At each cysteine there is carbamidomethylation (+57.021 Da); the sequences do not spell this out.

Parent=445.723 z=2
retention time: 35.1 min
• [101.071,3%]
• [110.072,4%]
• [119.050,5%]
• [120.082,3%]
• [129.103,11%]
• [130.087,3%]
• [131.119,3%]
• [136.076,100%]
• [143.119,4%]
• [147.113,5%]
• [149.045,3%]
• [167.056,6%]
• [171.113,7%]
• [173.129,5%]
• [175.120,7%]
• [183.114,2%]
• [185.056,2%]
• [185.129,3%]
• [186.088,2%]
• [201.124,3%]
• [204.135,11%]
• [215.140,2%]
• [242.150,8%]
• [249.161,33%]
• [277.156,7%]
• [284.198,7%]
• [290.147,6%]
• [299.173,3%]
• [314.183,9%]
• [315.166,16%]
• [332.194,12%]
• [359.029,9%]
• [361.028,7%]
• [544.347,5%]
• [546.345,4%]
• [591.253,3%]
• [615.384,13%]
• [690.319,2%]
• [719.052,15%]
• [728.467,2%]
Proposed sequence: VTVWDDR [fairly confident, 90%]
Chemical formula: C39H59N11O13
Explained intensity: 8%
Protein: Xanthine dehydrogenase accessory protein XdhC (HMPREF9195_01585, A0AA87NQC5)
Position in protein: 128-134
Precursor neutral mass: 889.431 Da
Fragment annotation:
* 173.129 = a2
* 175.120 = y1
* 183.114 = b2-H2O
* 201.124 = b2
* 290.147 = y2
* 591.253 = y4
* 690.319 = y5
Probably co-isolated: YLAVIQGK/2 at m/z 446.27, with y1 147.113, y2 204.135, b2 277.156, y3 332.194, y5 544.347, y6 615.384, y7 728.467

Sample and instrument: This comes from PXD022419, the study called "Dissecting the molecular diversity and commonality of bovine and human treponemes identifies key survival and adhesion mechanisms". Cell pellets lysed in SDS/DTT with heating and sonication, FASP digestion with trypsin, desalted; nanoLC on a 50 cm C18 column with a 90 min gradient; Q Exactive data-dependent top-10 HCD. The sample: material: cell pellet. Proteolysis: trypsin. The instrument in this experiment was Q Exactive.